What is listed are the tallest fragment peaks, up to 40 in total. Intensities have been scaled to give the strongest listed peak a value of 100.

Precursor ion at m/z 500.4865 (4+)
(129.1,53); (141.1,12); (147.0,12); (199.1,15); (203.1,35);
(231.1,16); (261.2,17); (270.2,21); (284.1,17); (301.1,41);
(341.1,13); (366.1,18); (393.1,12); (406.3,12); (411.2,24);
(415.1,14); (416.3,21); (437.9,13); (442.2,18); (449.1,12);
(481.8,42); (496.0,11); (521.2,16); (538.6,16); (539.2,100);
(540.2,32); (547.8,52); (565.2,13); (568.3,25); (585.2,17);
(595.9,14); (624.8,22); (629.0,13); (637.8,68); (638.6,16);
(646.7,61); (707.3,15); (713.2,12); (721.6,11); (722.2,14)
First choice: YHNSC(cam)PHPTPTPAPTGHK (near certain)
PTMs: carbamidomethylation on C5
Molecular formula: C87H127N27O26S
Calculated mass: 1997.9166 Da
Precursor error: +0.1 ppm
Backbone bonds with an ion: 9 of 17
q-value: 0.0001
Neutral mass: 1997.917 Da
Explained peaks: 539.2 -> y5, 637.8 -> b11-18^2, 646.7 -> b11^2, 129.1 -> y1-18, 547.8 -> b9^2, 301.1 -> b2, 540.2 -> y5 iso1, 270.2 -> y5^2, 442.2 -> y4, 284.1 -> y2, 521.2 -> y5-18, 707.3 -> y7, 415.1 -> b3, 341.1 -> y3, 147.0 -> y1, 496.0 -> parent-18^4

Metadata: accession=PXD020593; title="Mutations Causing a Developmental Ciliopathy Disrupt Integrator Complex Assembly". The study covers Drosophila melanogaster and Homo sapiens. Sample conditions: strain: S2. Proteins were digested with trypsin. Instrument = Orbitrap Fusion. Low-resolution MS/MS; allow 0.5 m/z on fragment masses.